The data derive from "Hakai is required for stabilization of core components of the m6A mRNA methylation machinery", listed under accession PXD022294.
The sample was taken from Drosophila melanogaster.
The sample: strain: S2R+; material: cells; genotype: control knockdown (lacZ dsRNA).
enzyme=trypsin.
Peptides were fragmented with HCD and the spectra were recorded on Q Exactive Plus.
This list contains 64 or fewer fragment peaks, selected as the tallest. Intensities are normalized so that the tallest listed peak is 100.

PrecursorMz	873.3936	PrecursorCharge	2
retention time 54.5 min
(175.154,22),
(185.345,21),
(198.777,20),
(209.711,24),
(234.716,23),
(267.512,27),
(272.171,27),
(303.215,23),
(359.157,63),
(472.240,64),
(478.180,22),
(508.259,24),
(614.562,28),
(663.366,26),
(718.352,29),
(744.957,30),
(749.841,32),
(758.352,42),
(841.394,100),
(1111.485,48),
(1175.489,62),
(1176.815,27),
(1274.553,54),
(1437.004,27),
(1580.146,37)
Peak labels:
m/z 303.215: y2 +KR
m/z 718.352: y6
m/z 1175.489: y9 +YM[+15.9949]M[+15.9949]
m/z 1274.553: y10 +V
m/z 758.352: y12^2 +QI
m/z 359.157: b3 +TEQ
m/z 472.240: b4 +I
m/z 1111.485: y9-CH4SO
m/z 749.841: y12-NH3^2
m/z 841.394: prec-CH4SO^2
ID: TEQIVYM[+15.9949]M[+15.9949]GENDKR
Match confidence: 0.90
PTMs: oxidation on M7 and oxidation on M8
Calculated monoisotopic mass: 1744.7760 Da
Precursor error: -1.9 ppm
Share of listed intensity explained: 57%
Cleavages seen: 6 of 13
Measured neutral mass: 1744.773 Da
Order not fixed by the main ion series: T1-E2, Y6-M8, G9-D12, K13-R14